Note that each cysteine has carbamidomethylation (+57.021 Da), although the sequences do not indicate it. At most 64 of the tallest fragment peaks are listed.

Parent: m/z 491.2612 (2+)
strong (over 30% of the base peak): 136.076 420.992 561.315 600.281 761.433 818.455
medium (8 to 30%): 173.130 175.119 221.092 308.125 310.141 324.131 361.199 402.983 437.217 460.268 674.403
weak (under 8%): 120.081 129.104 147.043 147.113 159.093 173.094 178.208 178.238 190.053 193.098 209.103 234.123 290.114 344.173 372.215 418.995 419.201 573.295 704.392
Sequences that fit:
* YGSITVWR [very strong, 99%]
Mods: none; Molecular formula: C46H68N12O12; Monoisotopic mass: 980.5080 Da; Matched intensity: 65%; Bonds covered: 7 of 7; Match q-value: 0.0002; Neutral mass: 980.508 Da
What each peak is: 136.076 [immonium Y]; 159.093 [immonium W]; 175.119 [y(1)]; 193.098 [a(2)]; 221.092 [b(2)]; 290.114 [b(3)-H2O]; 308.125 [b(3)]; 344.173 [y(2)-NH3]; 361.199 [y(2)]; 372.215 [y(6)-H2O^2+]; 460.268 [y(3)]; 561.315 [y(4)]; 674.403 [y(5)]; 761.433 [y(6)]; 818.455 [y(7)]

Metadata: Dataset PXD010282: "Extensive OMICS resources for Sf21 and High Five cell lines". Organisms in this study: Spodoptera frugiperda and Trichoplusia ni. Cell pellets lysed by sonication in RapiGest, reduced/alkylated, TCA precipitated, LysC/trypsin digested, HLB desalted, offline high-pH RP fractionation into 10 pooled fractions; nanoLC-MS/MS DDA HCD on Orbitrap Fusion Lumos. Peptides were produced with trypsin as the protease. Fragments with a clear isotope pattern were recalculated as singly charged ions.